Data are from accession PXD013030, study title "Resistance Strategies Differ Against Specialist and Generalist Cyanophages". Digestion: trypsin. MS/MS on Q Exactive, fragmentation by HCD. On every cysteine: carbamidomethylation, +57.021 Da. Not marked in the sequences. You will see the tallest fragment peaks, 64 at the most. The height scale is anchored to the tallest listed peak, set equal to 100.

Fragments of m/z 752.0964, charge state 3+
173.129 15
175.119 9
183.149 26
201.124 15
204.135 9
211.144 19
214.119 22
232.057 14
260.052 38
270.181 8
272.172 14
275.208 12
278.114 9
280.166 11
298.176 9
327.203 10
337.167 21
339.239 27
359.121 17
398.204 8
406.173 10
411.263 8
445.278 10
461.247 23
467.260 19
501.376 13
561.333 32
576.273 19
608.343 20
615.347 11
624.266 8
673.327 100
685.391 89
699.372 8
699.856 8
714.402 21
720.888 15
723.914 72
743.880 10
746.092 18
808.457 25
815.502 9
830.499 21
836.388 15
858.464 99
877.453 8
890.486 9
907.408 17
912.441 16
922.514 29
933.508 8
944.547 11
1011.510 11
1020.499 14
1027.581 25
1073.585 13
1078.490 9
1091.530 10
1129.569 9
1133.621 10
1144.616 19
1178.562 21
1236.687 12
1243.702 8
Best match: LSPIKPGDPIDYKDVDLLKK
Certainty: 99%
PTMs: none; Calculated monoisotopic mass: 2253.2620 Da; Matched intensity: 48%; Bonds covered: 11 of 19; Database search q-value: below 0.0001
Marked peaks:
173.129 15 a2
175.119 9 unknown
183.149 26 unknown
201.124 15 b2
204.135 9 unknown
211.144 19 unknown
214.119 22 unknown
232.057 14 unknown
260.052 38 unknown
270.181 8 b5^2
272.172 14 unknown
275.208 12 y2
278.114 9 unknown
280.166 11 b3-H2O
298.176 9 b3
327.203 10 unknown
337.167 21 unknown
339.239 27 int PIK
359.121 17 unknown
398.204 8 int KPGD
406.173 10 unknown
411.263 8 b4
445.278 10 unknown
461.247 23 unknown
467.260 19 unknown
501.376 13 y4
561.333 32 y9^2
576.273 19 unknown
608.343 20 int PIKPGD
615.347 11 unknown
624.266 8 unknown
673.327 100 unknown
685.391 89 y18^3
699.372 8 unknown
699.856 8 unknown
714.402 21 y19^3
720.888 15 unknown
723.914 72 y12^2
743.880 10 unknown
746.092 18 prec-H2O^3
808.457 25 b8
815.502 9 unknown
830.499 21 y7
836.388 15 unknown
858.464 99 y15^2
877.453 8 b16^2
890.486 9 unknown
907.408 17 unknown
912.441 16 unknown
922.514 29 y16^2
933.508 8 unknown
944.547 11 unknown
1011.510 11 unknown
1020.499 14 unknown
1027.581 25 y18^2
1073.585 13 unknown
1078.490 9 unknown
1091.530 10 unknown
1129.569 9 unknown
1133.621 10 b11
1144.616 19 unknown
1178.562 21 unknown
1236.687 12 y10
1243.702 8 unknown